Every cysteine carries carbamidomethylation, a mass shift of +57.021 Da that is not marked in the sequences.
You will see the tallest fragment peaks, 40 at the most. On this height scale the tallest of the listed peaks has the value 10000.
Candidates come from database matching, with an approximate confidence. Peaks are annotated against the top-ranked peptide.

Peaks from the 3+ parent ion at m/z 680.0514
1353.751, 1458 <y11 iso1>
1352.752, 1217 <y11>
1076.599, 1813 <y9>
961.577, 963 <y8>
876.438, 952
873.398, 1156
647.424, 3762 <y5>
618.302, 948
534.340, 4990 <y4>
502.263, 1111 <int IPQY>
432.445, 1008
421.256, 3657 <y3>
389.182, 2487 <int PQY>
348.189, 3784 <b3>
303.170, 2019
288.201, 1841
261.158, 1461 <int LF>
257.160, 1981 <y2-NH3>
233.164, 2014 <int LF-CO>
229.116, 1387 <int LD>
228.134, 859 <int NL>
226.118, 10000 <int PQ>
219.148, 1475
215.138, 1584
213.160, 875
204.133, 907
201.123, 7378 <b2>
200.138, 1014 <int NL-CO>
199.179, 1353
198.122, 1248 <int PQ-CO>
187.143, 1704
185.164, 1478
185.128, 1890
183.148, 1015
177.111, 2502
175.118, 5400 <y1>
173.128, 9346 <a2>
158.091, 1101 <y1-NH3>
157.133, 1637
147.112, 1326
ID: SLFIPQYLDSNLIIFVR - almost certain, 99%
Modified residues: none | Formula: C98H152N22O25 | Calculated monoisotopic mass: 2037.1299 Da | Mass error: +1.2 ppm | Intensity explained: 73% | Bonds covered: 9 of 16 | Observed mass: 2037.132 Da

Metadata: Digestion of the proteins employed trypsin. Peptide fragmentation: HCD.